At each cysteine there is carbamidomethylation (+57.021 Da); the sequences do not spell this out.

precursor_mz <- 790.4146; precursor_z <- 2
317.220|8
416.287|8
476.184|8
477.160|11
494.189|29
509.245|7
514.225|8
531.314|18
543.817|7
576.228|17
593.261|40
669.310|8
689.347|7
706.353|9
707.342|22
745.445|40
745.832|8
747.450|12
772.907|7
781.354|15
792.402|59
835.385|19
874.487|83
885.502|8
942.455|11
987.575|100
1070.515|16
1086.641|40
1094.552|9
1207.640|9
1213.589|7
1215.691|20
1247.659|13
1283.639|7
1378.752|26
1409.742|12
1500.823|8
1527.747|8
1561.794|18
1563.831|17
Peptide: SNYEVLEK[hydroxyisobutyryl]DVGLK
Est. probability: 0.90
Also possible: -
Mods: hydroxyisobutyrylation on K8; Matched intensity: 62%; Cleavages seen: 9 of 12; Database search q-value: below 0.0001; From protein: Focal adhesion kinase 1 (Ptk2, P34152); Protein positions: 192-204; Organism: Mus musculus; Precursor neutral mass: 1578.815 Da; Residues the ladder does not order: S1-N2, G11-K13
Ions assigned:
317.220  y3 +GLK
416.287  y4 +V
531.314  y5 +D
745.445  y6 +K[hydroxyisobutyryl]
874.487  y7 +E
987.575  y8 +L
1086.641  y9 +V
543.817  y9^2
1215.691  y10 +E
1378.752  y11 +Y
494.189  b4
593.261  b5 +V
706.353  b6 +L
835.385  b7 +E
476.184  b4-H2O
477.160  b4-NH3
576.228  b5-NH3

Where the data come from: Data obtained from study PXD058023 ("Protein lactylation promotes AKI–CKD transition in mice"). The sample under study is from Mus musculus. Experimental condition: material: kidney. The sample was digested using trypsin. For these measurements the instrument was timsTOF Pro. Fragment m/z values are singly charged equivalents where a charge could be assigned, and as recorded otherwise.